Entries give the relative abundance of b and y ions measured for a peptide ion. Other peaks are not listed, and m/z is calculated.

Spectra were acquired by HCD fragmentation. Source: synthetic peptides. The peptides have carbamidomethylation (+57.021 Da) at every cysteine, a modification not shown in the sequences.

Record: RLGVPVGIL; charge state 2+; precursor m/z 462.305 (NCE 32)
1) 132.102 <15.0> (y1)
2) 245.186 <7.0> (y2)
3) 262.171 <9.0> (b5 2+)
4) 302.207 <2.0> (y3)
5) 340.216 <4.0> (b7 2+)
6) 426.282 <19.0> (b4)
7) 498.329 <1.0> (y5)
8) 622.404 <15.0> (b6)
9) 679.425 <100.0> (b7)
10) 792.509 <15.0> (b8)

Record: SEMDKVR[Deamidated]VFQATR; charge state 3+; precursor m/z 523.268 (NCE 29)
1) 175.119 <6.0> (y1)
2) 217.082 <79.0> (b2)
3) 276.167 <6.0> (y2)
4) 311.669 <15.0> (y5 2+)
5) 347.204 <38.0> (y3)
6) 348.122 <2.0> (b3)
7) 361.203 <6.0> (y6 2+)
8) 424.203 <6.0> (b7 2+)
9) 463.149 <1.0> (b4)
10) 475.262 <58.0> (y4)
11) 553.327 <14.0> (y9 2+)
12) 591.244 <4.0> (b5)
13) 610.841 <22.0> (y10 2+)
14) 622.331 <75.0> (y5)
15) 676.361 <100.0> (y11 2+)
16) 690.313 <13.0> (b6)
17) 721.399 <47.0> (y6)
18) 740.882 <7.0> (y12 2+)
19) 847.398 <6.0> (b7)
20) 878.484 <14.0> (y7)
21) 946.466 <5.0> (b8)
22) 977.553 <8.0> (y8)

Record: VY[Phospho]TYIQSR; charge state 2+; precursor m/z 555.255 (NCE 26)
1) 175.119 <4.0> (y1)
2) 262.151 <14.0> (y2)
3) 343.105 <68.0> (b2)
4) 390.210 <33.0> (y3)
5) 444.153 <23.0> (b3)
6) 503.294 <26.0> (y4)
7) 607.216 <13.0> (b4)
8) 666.357 <31.0> (y5)
9) 720.300 <4.0> (b5)
10) 767.405 <100.0> (y6)
11) 848.359 <2.0> (b6)
12) 1010.434 <40.0> (y7)

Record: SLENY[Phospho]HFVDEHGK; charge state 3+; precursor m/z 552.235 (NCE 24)
1) 147.113 <2.0> (y1)
2) 201.123 <24.0> (b2)
3) 204.134 <2.0> (y2)
4) 330.166 <2.0> (b3)
5) 341.193 <2.0> (y3)
6) 470.236 <4.0> (y4)
7) 484.733 <2.0> (y8 2+)
8) 486.187 <1.0> (b7 2+)
9) 585.263 <4.0> (y5)
10) 606.248 <4.0> (y9 2+)
11) 663.269 <28.0> (y10 2+)
12) 684.331 <3.0> (y6)
13) 727.790 <100.0> (y11 2+)
14) 784.332 <5.0> (y12 2+)

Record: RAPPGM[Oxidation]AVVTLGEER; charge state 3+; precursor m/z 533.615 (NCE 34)
1) 175.119 <17.0> (y1)
2) 228.146 <5.0> (b2)
3) 240.140 <2.0> (b5 2+)
4) 302.158 <2.0> (y5 2+)
5) 304.162 <22.0> (y2)
6) 313.658 <81.0> (b6 2+)
7) 325.198 <4.0> (b3)
8) 349.176 <24.0> (b7 2+)
9) 398.710 <9.0> (b8 2+)
10) 433.204 <3.0> (y3)
11) 479.272 <67.0> (b5)
12) 490.226 <48.0> (y4)
13) 498.768 <4.0> (b10 2+)
14) 603.310 <31.0> (y5)
15) 626.308 <36.0> (b6)
16) 686.350 <2.0> (y13 2+)
17) 697.345 <77.0> (b7)
18) 704.357 <73.0> (y6)
19) 796.413 <22.0> (b8)
20) 803.426 <100.0> (y7)
21) 895.482 <6.0> (b9)
22) 902.494 <14.0> (y8)
23) 973.531 <11.0> (y9)
24) 996.530 <2.0> (b10)